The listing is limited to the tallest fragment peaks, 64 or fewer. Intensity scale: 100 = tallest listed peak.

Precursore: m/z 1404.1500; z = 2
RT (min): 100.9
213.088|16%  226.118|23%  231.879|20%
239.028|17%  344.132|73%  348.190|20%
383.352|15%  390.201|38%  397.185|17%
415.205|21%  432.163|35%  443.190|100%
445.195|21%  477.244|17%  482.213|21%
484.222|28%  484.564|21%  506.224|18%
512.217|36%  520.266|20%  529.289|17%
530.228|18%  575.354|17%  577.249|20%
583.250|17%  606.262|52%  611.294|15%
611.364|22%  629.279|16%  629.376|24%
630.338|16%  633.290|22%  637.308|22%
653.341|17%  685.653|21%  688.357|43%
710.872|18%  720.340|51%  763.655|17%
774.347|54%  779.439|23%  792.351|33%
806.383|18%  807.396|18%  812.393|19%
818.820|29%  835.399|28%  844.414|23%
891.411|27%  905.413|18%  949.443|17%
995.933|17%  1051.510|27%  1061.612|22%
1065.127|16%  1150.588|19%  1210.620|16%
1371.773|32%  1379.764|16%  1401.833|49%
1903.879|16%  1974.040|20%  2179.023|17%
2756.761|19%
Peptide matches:
#1 SVPDMVYLGSMTNFDVTFNWIQDK (very likely, 90%)
Modifications: none
Elemental formula: C127H187N29O39S2
Calculated monoisotopic mass: 2806.2982 Da
Precursor error: -4.6 ppm
Share of listed intensity explained: 16%
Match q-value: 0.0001
Source protein: Endoplasmic reticulum resident protein 44 (Erp44, A6KJF6)
Residues: 217-240
Species: Rattus norvegicus
Neutral mass: 2806.285 Da
Residues whose order the peaks leave open: S1-M5, L8-D15, T17-I21, Q22-K24
Assigned peaks: 390.20 is y3, 512.22 is b5-H2O, 530.23 is b5, 611.29 is b6-H2O, 774.35 is b7-H2O, 792.35 is b7, 1051.51 is y8, 1150.59 is y9, 2179.02 is y18

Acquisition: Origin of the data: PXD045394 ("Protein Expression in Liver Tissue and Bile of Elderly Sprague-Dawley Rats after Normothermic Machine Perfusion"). Species sampled: Rattus norvegicus. Conditions of this sample: strain: Sprague-Dawley; material: liver tissue. Cleaved with trypsin. Which instrument? impact II.